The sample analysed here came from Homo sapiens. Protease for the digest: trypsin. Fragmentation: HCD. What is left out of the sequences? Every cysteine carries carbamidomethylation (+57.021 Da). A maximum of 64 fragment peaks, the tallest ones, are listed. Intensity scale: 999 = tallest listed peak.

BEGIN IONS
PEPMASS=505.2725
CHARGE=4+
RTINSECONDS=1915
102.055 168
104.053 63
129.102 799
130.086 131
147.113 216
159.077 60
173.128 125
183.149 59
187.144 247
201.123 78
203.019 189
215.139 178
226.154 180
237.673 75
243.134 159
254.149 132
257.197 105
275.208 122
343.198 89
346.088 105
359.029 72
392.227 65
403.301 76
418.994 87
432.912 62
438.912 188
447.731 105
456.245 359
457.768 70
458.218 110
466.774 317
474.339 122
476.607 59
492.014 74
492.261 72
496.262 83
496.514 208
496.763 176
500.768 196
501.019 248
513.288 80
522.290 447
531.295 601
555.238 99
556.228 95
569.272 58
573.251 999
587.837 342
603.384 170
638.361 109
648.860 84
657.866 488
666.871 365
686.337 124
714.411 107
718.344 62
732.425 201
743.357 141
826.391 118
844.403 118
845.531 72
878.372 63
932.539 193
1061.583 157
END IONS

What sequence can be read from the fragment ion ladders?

The 4+ precursor at m/z 505.2725 corresponds to a neutral mass of 2017.061 Da.

y series read C-terminus first; origin at water plus a proton (19.018):
y1 147.113: +128.095 = K
y2 275.208: +128.095 = K
y3 403.301: +128.093 = K
y4 474.339: +71.038 = A
y5 603.384: +129.045 = E
y6 732.425: +129.041 = E
y8 932.539: +200.114 = tentatively L/I + S, or T + V, order unknown
y9 1061.583: +129.044 = E
The gap from the last y ion to the whole peptide (MH+) is 956.49, which corresponds to unidentified residues

Here is the b series, read from the N-terminus and starting from a proton (1.007):
b? 343.198: +342.191 = tentatively R + W, order unknown
b? 573.251: +230.053 = tentatively D + D
b? 686.337: +113.086 = L/I
b? 743.357: +57.020 = G
b? 844.403: +101.046 = T

Across the two ladders, b 844.403 to the complement of y 1061.583: 113.09 = L/I

These steps get as far as <342.191><230.053>LGTLE<200.114>EEAKKK, leaving the gaps open. Any L could be I.

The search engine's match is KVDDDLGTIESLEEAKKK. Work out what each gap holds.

342.191 Da is KVD, whose residues add up to 342.190.
230.053 Da is DD, whose residues add up to 230.054.
200.114 Da is SL, whose residues add up to 200.116.
Whole peptide: calculated 2017.058 Da, measured 2017.061.

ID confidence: 99%
Marked peaks: E immonium (102.055), y1-H2O (129.102), y1-NH3 (130.086), y1 (147.113), int GT (159.077), int SL-CO (173.128), int TI-CO (187.144), int SL (201.123), int TI (215.139), y4^2 (237.673), int IE (243.134), y2-H2O (257.197), y2 (275.208), b3 (343.198), int DDD (346.088), y10^3 (392.227), y3 (403.301), y8-H2O^2 (457.768), y8^2 (466.774), y4 (474.339), p-H2O^4 (500.768), p-NH3^4 (501.019), y9-H2O^2 (522.290), y9^2 (531.295), b5-H2O (555.238), b5-NH3 (556.228), b5 (573.251), y10^2 (587.837), y5 (603.384), y11^2 (638.361), y12-H2O^2 (657.866), y12^2 (666.871), b6 (686.337), y6-H2O (714.411), y6 (732.425), b7 (743.357), b8-H2O (826.391), b8 (844.403), y8 (932.539), y9 (1061.583)